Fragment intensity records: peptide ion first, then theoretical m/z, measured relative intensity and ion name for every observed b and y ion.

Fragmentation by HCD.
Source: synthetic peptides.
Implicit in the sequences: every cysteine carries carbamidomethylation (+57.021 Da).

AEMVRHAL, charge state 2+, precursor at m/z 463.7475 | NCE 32
132.102 / 290 = y1, 201.087 / 490 = b2, 203.139 / 170 = y2, 332.127 / 90 = b3, 340.198 / 90 = y3,
362.682 / 370 = b6^2+, 363.708 / 240 = y6^2+, 398.200 / 130 = b7^2+, 428.229 / 220 = y7^2+, 496.299 / 250 = y4,
587.297 / 310 = b5, 595.367 / 450 = y5, 724.356 / 310 = b6, 726.408 / 1000 = y6, 795.393 / 130 = b7,
855.451 / 150 = y7

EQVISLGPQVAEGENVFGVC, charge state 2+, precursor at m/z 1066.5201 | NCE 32
179.048 / 1000 = y1, 258.108 / 340 = b2, 278.117 / 270 = y2, 335.138 / 140 = y3, 357.177 / 410 = b3,
470.261 / 110 = b4, 482.207 / 260 = y4, 557.293 / 80 = b5, 581.275 / 20 = y5, 670.377 / 60 = b6,
727.398 / 60 = b7, 952.510 / 20 = b9, 1051.578 / 60 = b10, 1122.615 / 20 = b11

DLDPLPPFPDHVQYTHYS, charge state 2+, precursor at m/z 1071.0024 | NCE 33
229.118 / 120 = b2, 269.113 / 40 = y2, 344.145 / 320 = b3, 406.172 / 160 = y3, 441.198 / 470 = b4,
507.220 / 60 = y4, 623.778 / 50 = y10^2+, 670.283 / 40 = y5, 697.312 / 20 = y11^2+, 745.839 / 60 = y12^2+,
794.365 / 1000 = y13^2+, 798.342 / 50 = y6, 895.456 / 20 = b8, 897.410 / 30 = y7, 899.433 / 20 = y15^2+,
1013.489 / 10 = y17^2+, 1034.469 / 120 = y8, 1244.595 / 20 = b11, 1246.549 / 130 = y10, 1393.617 / 30 = y11,
1490.670 / 40 = y12, 1587.723 / 50 = y13

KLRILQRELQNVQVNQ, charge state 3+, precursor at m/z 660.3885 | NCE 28
147.076 / 290 = y1, 261.119 / 320 = y2, 360.188 / 50 = y3, 488.246 / 20 = y4, 519.333 / 10 = b8^2+,
575.875 / 20 = b9^2+, 639.904 / 80 = b10^2+, 696.925 / 250 = b11^2+, 746.460 / 430 = b12^2+, 810.489 / 1000 = b13^2+,
860.023 / 670 = b14^2+, 917.044 / 490 = b15^2+, 926.032 / 10 = y15^2+